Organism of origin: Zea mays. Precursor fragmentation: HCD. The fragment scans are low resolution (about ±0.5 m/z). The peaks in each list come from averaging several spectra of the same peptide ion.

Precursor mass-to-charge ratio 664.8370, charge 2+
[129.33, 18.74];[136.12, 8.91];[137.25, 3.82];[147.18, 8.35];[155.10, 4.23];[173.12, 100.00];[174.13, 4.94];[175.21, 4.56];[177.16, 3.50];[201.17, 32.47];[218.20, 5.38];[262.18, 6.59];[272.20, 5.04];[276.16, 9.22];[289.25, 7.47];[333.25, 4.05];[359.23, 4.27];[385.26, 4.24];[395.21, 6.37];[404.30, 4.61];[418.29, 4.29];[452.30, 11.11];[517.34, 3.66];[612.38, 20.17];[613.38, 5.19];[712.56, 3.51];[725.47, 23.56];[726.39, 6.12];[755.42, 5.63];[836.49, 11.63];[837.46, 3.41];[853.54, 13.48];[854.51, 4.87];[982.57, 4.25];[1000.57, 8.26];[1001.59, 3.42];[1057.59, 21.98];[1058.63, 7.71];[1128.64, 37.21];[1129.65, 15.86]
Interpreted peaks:
147.18 y1 +K
218.20 y2 +A
289.25 y3 +A
452.30 y4 +Y
612.38 y5 +C[Carbamidomethyl]
725.47 y6 +L
853.54 y7 +Q
1000.57 y8 +F
1057.59 y9 +G
1128.64 y10 +A
201.17 b2 +TV
836.49 y7-NH3
982.57 y8-H2O
173.12 a2
136.12 imm Y
613.38 y5 iso1
726.39 y6 iso1
837.46 y7-NH3 iso1
854.51 y7 iso1
1001.59 y8 iso1
1058.63 y9 iso1
1129.65 y10 iso1
Leading candidate: TVAGFQLC[Carbamidomethyl]YAAK
Chance of being right: 99%
Theoretical neutral mass: 1327.6595 Da
Intensity explained: 78%
Cleavages seen: 10 of 11